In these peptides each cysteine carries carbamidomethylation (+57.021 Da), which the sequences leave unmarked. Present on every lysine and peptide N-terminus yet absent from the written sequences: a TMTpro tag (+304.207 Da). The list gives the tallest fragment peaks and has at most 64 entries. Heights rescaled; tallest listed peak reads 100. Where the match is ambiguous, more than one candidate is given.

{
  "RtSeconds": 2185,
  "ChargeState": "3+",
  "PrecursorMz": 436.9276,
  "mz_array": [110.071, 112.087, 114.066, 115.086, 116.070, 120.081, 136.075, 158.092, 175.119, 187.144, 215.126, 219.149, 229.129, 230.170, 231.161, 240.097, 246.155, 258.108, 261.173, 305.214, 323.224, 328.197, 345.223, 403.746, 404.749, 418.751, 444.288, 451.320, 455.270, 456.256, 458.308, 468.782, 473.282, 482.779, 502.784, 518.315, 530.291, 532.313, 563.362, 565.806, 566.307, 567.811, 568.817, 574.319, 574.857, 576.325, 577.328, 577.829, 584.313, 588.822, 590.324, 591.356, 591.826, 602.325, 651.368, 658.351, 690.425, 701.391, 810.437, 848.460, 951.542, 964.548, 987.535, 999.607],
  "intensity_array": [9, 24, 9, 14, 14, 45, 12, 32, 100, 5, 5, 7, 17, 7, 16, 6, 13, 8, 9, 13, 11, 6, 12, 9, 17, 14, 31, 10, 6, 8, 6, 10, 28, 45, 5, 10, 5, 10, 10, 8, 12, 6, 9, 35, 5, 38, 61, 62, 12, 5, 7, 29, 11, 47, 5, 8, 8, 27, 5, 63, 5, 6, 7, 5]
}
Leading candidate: RFVEQVAR (0.99)
Calculated mass: 1307.7635 Da
Precursor error: -1.9 ppm
Matched intensity: 54%
Bonds covered: 7 of 7
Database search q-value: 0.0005
From protein: Collagen alpha-2(VI) chain (COL6A2, P12110)
Location: 854-861
Organism: Homo sapiens
Observed mass: 1307.761 Da
Residues the ladder does not order: none
Identified fragments: 175.119 (y1); 848.460 (y7); 602.325 (y5); 120.081 (F immonium); 482.779 (b5 2+); 158.092 (y1-NH3); 591.356 (b2-NH3); 473.282 (y4); 701.391 (y6); 112.087 (R-NH3 immonium); 229.129 (y2-NH3); 231.161 (b1 2+); 418.751 (b4 2+); 246.155 (y2); 305.214 (intact tag); 345.223 (y3); 584.313 (y5-H2O); 532.313 (b6 2+); 690.425 (b3-NH3); 258.108 (int EQ); 456.256 (y4-NH3); 328.197 (y3-NH3); 240.097 (int EQ-H2O); 964.548 (b5); 455.270 (y4-H2O)

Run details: This sample is of Homo sapiens origin. Proteolysis: trypsin. Fragment spectra were generated by HCD and measured on Orbitrap Exploris 480.